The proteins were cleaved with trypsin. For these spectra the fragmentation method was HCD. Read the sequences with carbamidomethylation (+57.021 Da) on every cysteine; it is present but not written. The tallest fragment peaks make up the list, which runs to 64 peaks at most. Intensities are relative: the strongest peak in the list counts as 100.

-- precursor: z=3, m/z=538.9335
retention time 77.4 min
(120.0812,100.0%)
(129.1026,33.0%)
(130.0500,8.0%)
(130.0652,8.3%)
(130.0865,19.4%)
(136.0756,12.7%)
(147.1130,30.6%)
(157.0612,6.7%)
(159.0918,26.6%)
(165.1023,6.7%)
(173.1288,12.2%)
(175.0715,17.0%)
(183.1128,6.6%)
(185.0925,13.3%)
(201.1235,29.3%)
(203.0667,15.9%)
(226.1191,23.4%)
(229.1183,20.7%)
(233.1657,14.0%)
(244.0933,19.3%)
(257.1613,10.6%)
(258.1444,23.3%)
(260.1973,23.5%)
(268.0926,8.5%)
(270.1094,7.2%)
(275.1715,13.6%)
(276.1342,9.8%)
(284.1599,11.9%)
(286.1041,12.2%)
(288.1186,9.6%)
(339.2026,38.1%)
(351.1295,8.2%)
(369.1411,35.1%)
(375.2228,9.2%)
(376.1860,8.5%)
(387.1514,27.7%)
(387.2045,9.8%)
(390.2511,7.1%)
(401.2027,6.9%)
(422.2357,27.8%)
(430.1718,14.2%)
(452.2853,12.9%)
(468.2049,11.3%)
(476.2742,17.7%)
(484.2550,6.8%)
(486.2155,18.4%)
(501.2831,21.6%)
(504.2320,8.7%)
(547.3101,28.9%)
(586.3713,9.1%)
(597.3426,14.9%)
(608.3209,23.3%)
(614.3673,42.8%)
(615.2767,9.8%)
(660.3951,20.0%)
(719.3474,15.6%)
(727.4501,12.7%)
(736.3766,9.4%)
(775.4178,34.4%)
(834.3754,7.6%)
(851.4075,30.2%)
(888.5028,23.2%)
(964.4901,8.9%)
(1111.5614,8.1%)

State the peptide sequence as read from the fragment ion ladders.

Precursor at m/z 538.9335 and 3+, hence neutral mass 1613.779 Da.

Series: y; read from: C-terminus; start: water plus a proton (19.018):
y1 147.1130: +128.0952 = K
y2 275.1715: +128.0585 = Q
y3 422.2357: +147.0642 = F
y4 608.3209: +186.0852 = W
y5 736.3766: +128.0557 = Q
y6 851.4075: +115.0309 = D
y7 964.4901: +113.0826 = L/I
y8 1111.5614: +147.0713 = F
From the end of the y ladder to the whole peptide (MH+): 503.22 = a gap of unknown composition

b series, reading in from the N-terminus, initial value a proton (1.007):
b2 203.0667: +202.0594 = tentatively A + M, or D + S, order unknown
b ion 504.2320: +301.1653 = a gap of unknown composition

Result: [gap 202.0594][gap 301.1653]FLDQWFQK, incomplete where a mass is shown. L is written for L/I.

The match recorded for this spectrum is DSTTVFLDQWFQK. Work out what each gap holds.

The gap of 202.0594 is DS, calculated 202.059.
The gap of 301.1653 is TTV, calculated 301.164.
Total: 1613.773 Da calculated, 1613.779 Da from the precursor.

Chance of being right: 99%
Identified fragments: y1 147.1130 | y2 275.1715 | y3 422.2357 | y4 608.3209 | y5 736.3766 | y6 851.4075 | y7 964.4901 | y8 1111.5614 | b2 203.0667 | b5 504.2320 | y1-H2O 129.1026 | y1-NH3 130.0865 | y2-H2O 257.1613 | y2-NH3 258.1444 | y5-NH3 719.3474 | y6-NH3 834.3754 | b3-H2O 286.1041 | b4-H2O 387.1514 | b5-H2O 486.2155 | a2 175.0715 | internal FLD 376.1860 | internal DQW 430.1718 | immonium F 120.0812 | immonium W 159.0918
Likely interfering peptide: KFPQLILDLATDLK (3+, m/z 538.99): y2 260.1973 | y3 375.2228 | y4 476.2742 | b4 501.2831 | y5 547.3101 | b5 614.3673 | y6 660.3951 | b6 727.4501 | y7 775.4178 | y8 888.5028